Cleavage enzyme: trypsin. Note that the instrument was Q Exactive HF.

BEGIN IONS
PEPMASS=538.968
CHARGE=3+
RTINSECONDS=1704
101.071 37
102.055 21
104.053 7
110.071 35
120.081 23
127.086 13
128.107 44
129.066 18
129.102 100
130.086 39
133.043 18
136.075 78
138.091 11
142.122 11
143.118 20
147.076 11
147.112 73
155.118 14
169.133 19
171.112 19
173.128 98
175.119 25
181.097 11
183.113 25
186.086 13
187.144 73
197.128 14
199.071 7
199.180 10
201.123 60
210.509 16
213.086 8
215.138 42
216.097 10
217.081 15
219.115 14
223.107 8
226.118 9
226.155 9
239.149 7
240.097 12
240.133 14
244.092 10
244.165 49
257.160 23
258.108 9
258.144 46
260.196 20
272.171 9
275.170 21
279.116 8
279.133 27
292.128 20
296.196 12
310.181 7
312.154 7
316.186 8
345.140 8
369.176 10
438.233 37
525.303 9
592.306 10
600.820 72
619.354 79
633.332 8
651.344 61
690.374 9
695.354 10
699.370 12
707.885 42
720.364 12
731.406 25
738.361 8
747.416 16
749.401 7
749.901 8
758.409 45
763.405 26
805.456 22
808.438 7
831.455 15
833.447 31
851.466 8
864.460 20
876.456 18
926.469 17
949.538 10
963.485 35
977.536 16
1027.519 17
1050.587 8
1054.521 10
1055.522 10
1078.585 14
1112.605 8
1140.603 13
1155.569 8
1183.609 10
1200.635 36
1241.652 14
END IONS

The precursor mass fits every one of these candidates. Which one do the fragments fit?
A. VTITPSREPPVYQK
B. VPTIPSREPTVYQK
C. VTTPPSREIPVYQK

(A)
Matched fragment ions of the b and y series: 12 for A, 9 for B and 8 for C.

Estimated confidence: 0.99
Peaks accounted for: 147.112 [y_1] | 275.170 [y_2] | 138.091 [y_2 2+] | 438.233 [y_3] | 731.406 [y_6] | 1200.635 [y_10] | 600.820 [y_10 2+] | 651.344 [y_11 2+] | 707.885 [y_12 2+] | 758.409 [y_13 2+] | 201.123 [b_2] | 1078.585 [b_10] | 129.102 [y_1-H2O] | 130.086 [y_1-NH3] | 257.160 [y_2-H2O] | 258.144 [y_2-NH3] | 1183.609 [y_10-NH3] | 592.306 [y_10-NH3 2+] | 699.370 [y_12-NH3 2+] | 749.401 [y_13-H2O 2+] | 749.901 [y_13-NH3 2+] | 183.113 [b_2-H2O] | 296.196 [b_3-H2O] | 173.128 [a_2] | 1050.587 [a_10] | 316.186 [int TIT] | 101.071 [Q immonium] | 102.055 [E immonium] | 136.075 [Y immonium]